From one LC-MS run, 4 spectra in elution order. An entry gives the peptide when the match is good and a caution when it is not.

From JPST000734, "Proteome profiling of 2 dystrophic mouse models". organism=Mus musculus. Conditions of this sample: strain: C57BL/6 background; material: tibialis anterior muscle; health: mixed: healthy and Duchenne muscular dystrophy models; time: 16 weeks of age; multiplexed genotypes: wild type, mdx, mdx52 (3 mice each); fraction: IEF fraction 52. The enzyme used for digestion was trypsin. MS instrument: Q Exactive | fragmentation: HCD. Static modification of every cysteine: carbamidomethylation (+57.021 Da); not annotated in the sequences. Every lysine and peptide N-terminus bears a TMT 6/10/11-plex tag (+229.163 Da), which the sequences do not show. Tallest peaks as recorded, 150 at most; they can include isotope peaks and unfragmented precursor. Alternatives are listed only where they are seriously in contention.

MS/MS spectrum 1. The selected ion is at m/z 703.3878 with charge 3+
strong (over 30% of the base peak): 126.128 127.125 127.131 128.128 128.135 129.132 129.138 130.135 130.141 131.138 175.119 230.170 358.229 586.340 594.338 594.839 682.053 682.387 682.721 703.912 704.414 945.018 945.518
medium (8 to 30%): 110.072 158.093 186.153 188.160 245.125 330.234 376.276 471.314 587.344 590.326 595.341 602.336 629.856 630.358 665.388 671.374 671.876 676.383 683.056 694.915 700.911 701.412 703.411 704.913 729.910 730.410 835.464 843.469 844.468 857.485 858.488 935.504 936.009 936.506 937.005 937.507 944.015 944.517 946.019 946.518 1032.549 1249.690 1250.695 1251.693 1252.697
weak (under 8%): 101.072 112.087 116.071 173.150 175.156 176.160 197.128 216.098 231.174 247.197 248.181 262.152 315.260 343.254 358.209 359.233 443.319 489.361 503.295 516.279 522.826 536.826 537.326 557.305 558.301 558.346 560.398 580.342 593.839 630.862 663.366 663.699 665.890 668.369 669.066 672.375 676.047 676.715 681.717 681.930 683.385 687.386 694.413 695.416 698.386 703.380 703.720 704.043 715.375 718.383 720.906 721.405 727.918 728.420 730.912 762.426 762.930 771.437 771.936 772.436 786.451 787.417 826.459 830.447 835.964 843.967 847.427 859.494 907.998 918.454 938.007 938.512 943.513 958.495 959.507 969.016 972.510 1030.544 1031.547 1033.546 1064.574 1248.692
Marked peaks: -
Proposed peptide: unassigned

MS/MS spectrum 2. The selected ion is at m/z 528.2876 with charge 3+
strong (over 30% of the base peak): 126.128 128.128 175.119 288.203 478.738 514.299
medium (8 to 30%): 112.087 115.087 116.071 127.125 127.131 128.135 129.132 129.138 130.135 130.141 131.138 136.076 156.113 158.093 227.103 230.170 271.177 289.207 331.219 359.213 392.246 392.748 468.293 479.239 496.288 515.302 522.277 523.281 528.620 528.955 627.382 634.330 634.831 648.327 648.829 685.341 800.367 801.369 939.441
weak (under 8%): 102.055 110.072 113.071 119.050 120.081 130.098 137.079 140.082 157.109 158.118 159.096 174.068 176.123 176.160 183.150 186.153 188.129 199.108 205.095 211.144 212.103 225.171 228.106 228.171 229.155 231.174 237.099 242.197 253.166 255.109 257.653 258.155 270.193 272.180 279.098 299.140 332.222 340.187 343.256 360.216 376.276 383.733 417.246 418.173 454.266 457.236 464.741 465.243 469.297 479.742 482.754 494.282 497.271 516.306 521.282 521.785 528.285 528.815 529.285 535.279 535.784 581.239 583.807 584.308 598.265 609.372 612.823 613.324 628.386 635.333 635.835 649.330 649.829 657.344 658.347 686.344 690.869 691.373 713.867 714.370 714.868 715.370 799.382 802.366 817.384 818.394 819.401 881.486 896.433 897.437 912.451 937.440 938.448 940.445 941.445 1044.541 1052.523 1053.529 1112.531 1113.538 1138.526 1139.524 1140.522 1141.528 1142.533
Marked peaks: 102.055 = imm. E, 112.087 = imm. R-17, 126.128 = reporter, 127.125 = reporter, 127.131 = reporter, 128.128 = reporter, 128.135 = reporter, 129.132 = reporter, 129.138 = reporter, 130.135 = reporter, 130.141 = reporter, 131.138 = reporter, 136.076 = imm. Y, 137.079 = imm. Y iso1, 157.109 = y1-18, 158.093 = y1-17, 159.096 = y1-17 iso1, 175.119 = y1, 176.123 = y1 iso1, 183.150 = int(IP-28), 199.108 = int(PE-28), 211.144 = int(IP), 227.103 = int(PE), 228.106 = int(PE) iso1, 230.170 = whole tag, 231.174 = whole tag iso1, 257.653 = y4(2+), 258.155 = y4(2+) iso1, 270.193 = y2-18, 271.177 = y2-17, 272.180 = y2-17 iso1, 279.098 = int(YD), 288.203 = y2, 289.207 = y2 iso1, 331.219 = a1, 332.222 = a1 iso1, 340.187 = int(IPE), 359.213 = b1, 360.216 = b1 iso1, 383.733 = y6-17(2+), 392.246 = y6(2+), 392.748 = y6(2+) iso1, 417.246 = y3, 478.738 = b5(2+), 479.239 = b5(2+) iso1, 479.742 = b5(2+) iso2, 494.282 = a2, 496.288 = y4-18, 497.271 = y4-17, 514.299 = y4, 515.302 = y4 iso1, 516.306 = y4 iso2, 522.277 = b2, 523.281 = b2 iso1, 528.285 = precursor(3+), 528.620 = precursor(3+) iso1, 528.955 = precursor(3+) iso2, 529.285 = precursor(3+) iso3, 535.279 = b6(2+), 535.784 = b6(2+) iso1, 583.807 = b7(2+), 584.308 = b7(2+) iso1, 598.265 = int(YYDR), 609.372 = y5-18, 612.823 = y9(2+), 627.382 = y5, 628.386 = y5 iso1, 648.327 = b8(2+), 648.829 = b8(2+) iso1, 649.330 = b8(2+) iso2, 649.829 = b8(2+) iso3, 657.344 = a3, 658.347 = a3 iso1, 685.341 = b3, 686.344 = b3 iso1, 800.367 = b4, 801.369 = b4 iso1, 802.366 = b4 iso2, 881.486 = y7-17, 939.441 = b5-17, 940.445 = b5-17 iso1, 941.445 = b5-17 iso2, 1044.541 = y8-17, 1052.523 = b6-17, 1053.529 = b6-17 iso1
Proposed peptide: EYYDRIPELR
Probability: 99%

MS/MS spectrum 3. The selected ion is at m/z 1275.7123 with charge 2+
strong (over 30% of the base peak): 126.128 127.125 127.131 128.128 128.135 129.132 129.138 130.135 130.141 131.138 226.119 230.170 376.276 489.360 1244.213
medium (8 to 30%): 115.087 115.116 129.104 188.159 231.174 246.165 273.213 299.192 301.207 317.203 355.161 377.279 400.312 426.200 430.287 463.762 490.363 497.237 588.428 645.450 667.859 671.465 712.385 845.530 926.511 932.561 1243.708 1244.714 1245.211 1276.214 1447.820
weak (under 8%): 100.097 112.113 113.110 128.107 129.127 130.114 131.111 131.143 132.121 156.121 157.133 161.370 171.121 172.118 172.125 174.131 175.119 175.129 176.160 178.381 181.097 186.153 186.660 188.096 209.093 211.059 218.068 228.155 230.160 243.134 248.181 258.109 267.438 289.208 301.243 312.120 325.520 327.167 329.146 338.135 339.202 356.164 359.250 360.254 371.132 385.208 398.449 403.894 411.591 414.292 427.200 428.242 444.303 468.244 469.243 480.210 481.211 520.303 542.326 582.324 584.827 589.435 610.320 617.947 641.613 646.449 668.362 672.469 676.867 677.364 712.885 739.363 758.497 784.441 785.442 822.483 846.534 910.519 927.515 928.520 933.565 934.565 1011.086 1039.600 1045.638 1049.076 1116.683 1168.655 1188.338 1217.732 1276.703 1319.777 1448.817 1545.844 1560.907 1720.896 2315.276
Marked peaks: 126.128 = reporter, 127.125 = reporter, 127.131 = reporter, 128.128 = reporter, 128.135 = reporter, 129.127 = reporter, 129.132 = reporter, 129.138 = reporter, 130.135 = reporter, 130.141 = reporter, 131.138 = reporter, 131.143 = reporter, 230.170 = whole tag, 231.174 = whole tag iso1, 273.213 = a1, 301.207 = b1, 329.146 = int(QEA), 359.250 = y1-17, 376.276 = y1, 377.279 = y1 iso1, 385.208 = int(EAAI), 414.292 = b2, 489.360 = y2, 490.363 = y2 iso1, 588.428 = y3, 589.435 = y3 iso1, 671.465 = y4-64, 672.469 = y4-64 iso1, 758.497 = y5-64, 784.441 = b5, 785.442 = b5 iso1, 845.530 = y6-64, 846.534 = y6-64 iso1, 926.511 = b7, 927.515 = b7 iso1, 928.520 = b7 iso2, 932.561 = y7-64, 933.565 = y7-64 iso1, 934.565 = y7-64 iso2, 1039.600 = b8, 1116.683 = y9-64, 1217.732 = y10-64, 1243.708 = precursor-64(2+), 1244.213 = precursor-64(2+) iso1, 1244.714 = precursor-64(2+) iso2, 1245.211 = precursor-64(2+) iso3, 1447.820 = y12-64, 1448.817 = y12-64 iso1, 1560.907 = y13-64
Proposed peptide: ALP(ox)QEAAIETTAISSSM(ox)VIK
Probability: 65%

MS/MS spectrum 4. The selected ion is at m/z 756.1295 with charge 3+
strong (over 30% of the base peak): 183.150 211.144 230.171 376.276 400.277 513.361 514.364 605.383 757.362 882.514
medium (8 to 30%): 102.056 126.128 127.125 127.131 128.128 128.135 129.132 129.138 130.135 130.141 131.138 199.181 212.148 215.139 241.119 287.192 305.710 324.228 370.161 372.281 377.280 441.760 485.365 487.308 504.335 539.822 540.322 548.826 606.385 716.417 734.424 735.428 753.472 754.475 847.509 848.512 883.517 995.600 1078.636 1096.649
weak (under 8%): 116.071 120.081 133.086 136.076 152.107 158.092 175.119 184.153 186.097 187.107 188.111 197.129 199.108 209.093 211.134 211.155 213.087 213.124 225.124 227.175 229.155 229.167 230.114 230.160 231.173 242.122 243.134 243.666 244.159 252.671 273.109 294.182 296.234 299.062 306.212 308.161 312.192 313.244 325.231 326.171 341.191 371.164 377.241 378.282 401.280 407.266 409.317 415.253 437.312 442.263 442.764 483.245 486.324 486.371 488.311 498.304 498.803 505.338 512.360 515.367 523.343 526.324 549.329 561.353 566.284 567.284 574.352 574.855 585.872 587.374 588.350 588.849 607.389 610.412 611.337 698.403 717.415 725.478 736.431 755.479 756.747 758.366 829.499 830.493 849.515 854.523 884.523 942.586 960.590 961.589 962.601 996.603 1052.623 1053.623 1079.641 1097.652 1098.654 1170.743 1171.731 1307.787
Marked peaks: 102.056 = imm. E, 126.128 = reporter, 127.125 = reporter, 127.131 = reporter, 128.128 = reporter, 128.135 = reporter, 129.132 = reporter, 129.138 = reporter, 130.135 = reporter, 130.141 = reporter, 131.138 = reporter, 183.150 = int(LP-28), 184.153 = int(LP-28) iso1, 197.129 = int(LT-18), 199.108 = int(TP), 199.181 = int(LL-28), 211.144 = int(LP), 212.148 = int(LP) iso1, 213.124 = int(PE(me)-28), 215.139 = int(LT), 225.124 = int(EL-18), 227.175 = int(LL), 230.114 = int(TQ), 230.171 = whole tag, 231.173 = whole tag iso1, 241.119 = int(PE(me)), 242.122 = int(PE(me)) iso1, 243.134 = int(EL), 244.159 = y2-17(2+), 252.671 = y2(2+), 273.109 = int(E(me)E), 287.192 = b1, 294.182 = int(LTP-18), 312.192 = int(LTP), 324.228 = int(LLP), 325.231 = int(LLP) iso1, 370.161 = int(PE(me)E), 371.164 = int(PE(me)E) iso1, 372.281 = a2, 376.276 = y1, 377.280 = y1 iso1, 378.282 = y1 iso2, 400.277 = b2, 401.280 = b2 iso1, 415.253 = y5-18(2+), 437.312 = int(PLIL), 483.245 = int(LPE(me)E), 485.365 = a3, 486.324 = y2-18, 486.371 = a3 iso1, 487.308 = y2-17, 488.311 = y2-17 iso1, 504.335 = y2, 505.338 = y2 iso1, 513.361 = b3, 514.364 = b3 iso1, 515.367 = b3 iso2, 585.872 = y8(2+), 587.374 = y3-18, 605.383 = y3, 606.385 = y3 iso1, 607.389 = y3 iso2, 610.412 = b4, 716.417 = y4-18, 717.415 = y4-18 iso1, 725.478 = a5, 734.424 = y4, 735.428 = y4 iso1, 736.431 = y4 iso2, 753.472 = b5, 754.475 = b5 iso1, 755.479 = b5 iso2, 829.499 = y5-18, 847.509 = y5, 848.512 = y5 iso1, 849.515 = y5 iso2, 854.523 = a6, 882.514 = b6, 883.517 = b6 iso1, 884.523 = b6 iso2, 942.586 = y6-18, 960.590 = y6, 961.589 = y6 iso1, 962.601 = y6 iso2, 995.600 = b7, 996.603 = b7 iso1, 1078.636 = b8-18, 1079.641 = b8-18 iso1, 1096.649 = b8, 1097.652 = b8 iso1, 1098.654 = b8 iso2
Proposed peptide: GLLPE(me)ELTPLILETQK
Probability: 90%